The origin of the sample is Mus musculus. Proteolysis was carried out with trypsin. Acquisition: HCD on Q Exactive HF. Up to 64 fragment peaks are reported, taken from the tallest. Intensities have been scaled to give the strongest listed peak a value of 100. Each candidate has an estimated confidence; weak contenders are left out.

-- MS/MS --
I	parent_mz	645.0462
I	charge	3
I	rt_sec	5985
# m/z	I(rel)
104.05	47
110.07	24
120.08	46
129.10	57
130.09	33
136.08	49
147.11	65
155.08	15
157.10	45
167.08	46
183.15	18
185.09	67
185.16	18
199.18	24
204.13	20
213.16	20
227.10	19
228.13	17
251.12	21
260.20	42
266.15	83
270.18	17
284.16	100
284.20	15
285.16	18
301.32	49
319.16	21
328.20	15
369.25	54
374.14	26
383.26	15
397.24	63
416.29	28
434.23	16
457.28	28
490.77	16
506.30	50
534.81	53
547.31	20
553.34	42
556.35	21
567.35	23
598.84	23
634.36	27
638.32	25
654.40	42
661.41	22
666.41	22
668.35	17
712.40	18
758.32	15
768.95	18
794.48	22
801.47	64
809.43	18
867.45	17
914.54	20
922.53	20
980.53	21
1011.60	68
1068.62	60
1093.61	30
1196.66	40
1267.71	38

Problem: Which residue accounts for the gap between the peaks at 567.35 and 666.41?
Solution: The difference is 99.06, which corresponds to valine (V), residue mass 99.07.

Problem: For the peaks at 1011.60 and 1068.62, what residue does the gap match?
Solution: Spacing 57.02 -> glycine (G), residue mass 57.02.

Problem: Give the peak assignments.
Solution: 147.11 y1 +K | 260.20 y2 +I | 416.29 y4 +GV | 553.34 y5 +H | 654.40 y6 +T | 801.47 y7 +F | 914.54 y8 +L | 1011.60 y9 +P | 506.30 y9²⁺ | 1068.62 y10 +G | 534.81 y10²⁺ | 1196.66 y12 +GA | 598.84 y12²⁺ | 1267.71 y13 +A | 634.36 y13²⁺ | 712.40 y15²⁺ +GV | 768.95 y16²⁺ +I | 185.09 b2 +PS | 284.16 b3 +V | 397.24 b4 +I | 567.35 b6 +IG | 666.41 b7 +V | 794.48 b9 +AG | 922.53 b11 +AG | 129.10 y1-H2O | 130.09 y1-NH3 | 167.08 b2-H2O | 266.15 b3-H2O | 157.10 a2 | 369.25 a4 | 155.08 int GP | 185.16 int VI-CO | 213.16 int VI | 228.13 int GVA | 270.18 int IGV | 284.20 int IIG | 383.26 int VIIG | 110.07 immonium H | 120.08 immonium F

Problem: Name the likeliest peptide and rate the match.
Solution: PSVIIGVAGAGPLFTHGVIK (99%)

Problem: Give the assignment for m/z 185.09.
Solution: Assignment for m/z 185.09: b2, i.e. the first 2 residues (PS), charge 1+.

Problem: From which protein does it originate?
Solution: NAD-dependent malic enzyme, mitochondrial (Me2, Q99KE1), residues 386 to 405.

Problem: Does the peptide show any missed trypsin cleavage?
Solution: No missed sites.